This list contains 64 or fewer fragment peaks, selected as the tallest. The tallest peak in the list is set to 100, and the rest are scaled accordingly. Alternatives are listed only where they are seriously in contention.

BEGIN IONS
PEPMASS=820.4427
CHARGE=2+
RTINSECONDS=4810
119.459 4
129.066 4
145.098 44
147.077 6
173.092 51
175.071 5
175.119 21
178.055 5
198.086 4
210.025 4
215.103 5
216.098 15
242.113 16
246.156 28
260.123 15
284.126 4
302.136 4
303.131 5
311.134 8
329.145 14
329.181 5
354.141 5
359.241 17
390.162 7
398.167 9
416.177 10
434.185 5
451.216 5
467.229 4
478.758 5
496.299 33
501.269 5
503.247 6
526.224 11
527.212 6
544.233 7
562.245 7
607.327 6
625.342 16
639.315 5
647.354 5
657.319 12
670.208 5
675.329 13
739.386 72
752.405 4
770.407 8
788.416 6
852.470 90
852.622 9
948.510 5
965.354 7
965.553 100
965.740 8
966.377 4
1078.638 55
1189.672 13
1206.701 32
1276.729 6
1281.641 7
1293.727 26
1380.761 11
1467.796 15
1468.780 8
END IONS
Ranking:
1. TASSSQLLLNEHLAR [confident]
Modifications: none
Intensity explained: 83%
Backbone bonds with an ion: 13 of 14
Protein match: Uncharacterized protein (LtaPh_3215351, A0A640KQ23)
Species: Leishmania tarentolae
Precursor neutral mass: 1638.871 Da
Order not shown by the fragments: T1-A2
Ion assignments:
y8	965.553
y7	852.470
y6	739.386
y9	1078.638
b2	173.092
a2	145.098
y4	496.299
y10	1206.701
y2	246.156
y11	1293.727
y1	175.119
y3	359.241
b3-H2O	242.113
y5	625.342
y13	1467.796
b3	260.123
int SQ	216.098
b4-H2O	329.145
y10-NH3	1189.672
b7	675.329
b7-H2O	657.319
y12	1380.761
b5-H2O	416.177
b8-H2O	770.407
b6	562.245
b12	1281.641
int SSSQ	390.162
b6-H2O	544.233
b8	788.416
int SS-CO	147.077
y5-H2O	607.327
int SSQ	303.131
b5	434.185
int SQL	329.181
int SS	175.071
int SQ-H2O	198.086

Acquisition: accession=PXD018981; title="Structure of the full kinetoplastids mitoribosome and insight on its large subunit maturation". Species in the dataset: Leishmania tarentolae and Trypanosoma cruzi cruzi. The protease here was trypsin. Acquisition was done on Q Exactive.